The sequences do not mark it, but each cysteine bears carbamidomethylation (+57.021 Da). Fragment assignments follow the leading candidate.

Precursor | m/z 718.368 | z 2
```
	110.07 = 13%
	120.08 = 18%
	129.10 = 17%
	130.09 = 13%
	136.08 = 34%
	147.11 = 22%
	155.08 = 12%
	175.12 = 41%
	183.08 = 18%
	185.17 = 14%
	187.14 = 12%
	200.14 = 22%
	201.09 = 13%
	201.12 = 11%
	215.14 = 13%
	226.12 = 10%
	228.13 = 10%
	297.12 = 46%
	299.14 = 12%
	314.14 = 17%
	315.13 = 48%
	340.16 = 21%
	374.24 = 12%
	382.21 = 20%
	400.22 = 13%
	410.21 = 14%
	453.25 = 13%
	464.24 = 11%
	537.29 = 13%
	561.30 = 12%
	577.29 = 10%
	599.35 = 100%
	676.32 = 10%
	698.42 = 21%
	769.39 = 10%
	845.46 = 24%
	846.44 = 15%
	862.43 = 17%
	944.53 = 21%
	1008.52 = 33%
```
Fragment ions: 147.11 (y1 +K) | 374.24 (y3 +NI) | 599.35 (y5 +PQ) | 698.42 (y6 +V) | 845.46 (y7 +M(+15.99)) | 1008.52 (y8 +Y) | 201.09 (b2 +EA) | 315.13 (b3 +N) | 129.10 (y1-H2O) | 130.09 (y1-NH3) | 944.53 (y8-CH4SO) | 183.08 (b2-H2O) | 297.12 (b3-H2O) | 410.21 (b4-H2O) | 200.14 (internal NI-CO) | 226.12 (internal PQ) | 228.13 (internal NI) | 340.16 (internal PQN) | 453.25 (internal PQNI) | 136.08 (immonium Y)
Ranked matches:
1) EANIYM(+15.99)VPQNIK: very strong, 99%
Modified residues: oxidation on M6; Theoretical neutral mass: 1434.7177 Da; Matched intensity: 64%; Bond coverage: 8 of 11; Organism: Homo sapiens; Residues whose order the peaks leave open: E1-A2, P8-Q9, N10-I11

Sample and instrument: This sample is of Homo sapiens origin. The sample: method: Q Exactive, LC-MS/MS. Enzymatic digestion was performed using trypsin. Fragment ions were generated by HCD.